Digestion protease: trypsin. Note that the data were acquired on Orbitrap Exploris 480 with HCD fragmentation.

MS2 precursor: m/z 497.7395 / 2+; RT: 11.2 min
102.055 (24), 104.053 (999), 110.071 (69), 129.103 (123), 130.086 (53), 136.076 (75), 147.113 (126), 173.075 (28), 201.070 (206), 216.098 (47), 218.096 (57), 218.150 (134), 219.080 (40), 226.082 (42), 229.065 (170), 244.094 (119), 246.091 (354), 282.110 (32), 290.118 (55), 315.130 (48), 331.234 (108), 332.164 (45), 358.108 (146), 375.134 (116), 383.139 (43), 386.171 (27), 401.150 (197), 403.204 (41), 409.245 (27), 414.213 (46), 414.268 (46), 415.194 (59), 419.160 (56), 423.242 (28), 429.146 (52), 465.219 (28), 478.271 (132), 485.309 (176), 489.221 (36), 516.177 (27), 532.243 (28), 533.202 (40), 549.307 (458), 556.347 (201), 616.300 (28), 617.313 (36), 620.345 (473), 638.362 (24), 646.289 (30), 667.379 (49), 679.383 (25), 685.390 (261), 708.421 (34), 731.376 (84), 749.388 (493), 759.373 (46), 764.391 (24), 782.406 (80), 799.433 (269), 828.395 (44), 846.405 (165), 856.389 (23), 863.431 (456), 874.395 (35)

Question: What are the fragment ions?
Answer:
y1 147.113
y2 218.150
y3 331.234
y4 478.271
y5 549.307
y6 620.345
y7 749.388
y8 863.431
b2 246.091
b3 375.134
y1-H2O 129.103
y1-NH3 130.086
y4-CH4SO 414.268
y5-CH4SO 485.309
y6-CH4SO 556.347
y7-CH4SO 685.390
y7-H2O 731.376
y8-CH4SO 799.433
y8-NH3 846.405
b2-NH3 229.065
b3-NH3 358.108
b4-NH3 429.146
a2 218.096
p-NH3++ 489.221
int(NE-CO) 216.098
int(AM(ox)) 219.080
int(NE-H2O) 226.082
int(NE) 244.094
int(AAM(ox)) 290.118
int(NEA) 315.130
int(AM(ox)I) 332.164
int(AAM(ox)I) 403.204
int(EAAM(ox)) 419.160
immonium E 102.055
immonium M 104.053

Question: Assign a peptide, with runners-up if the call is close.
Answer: MNEAAM(ox)IAK (prob. 99%)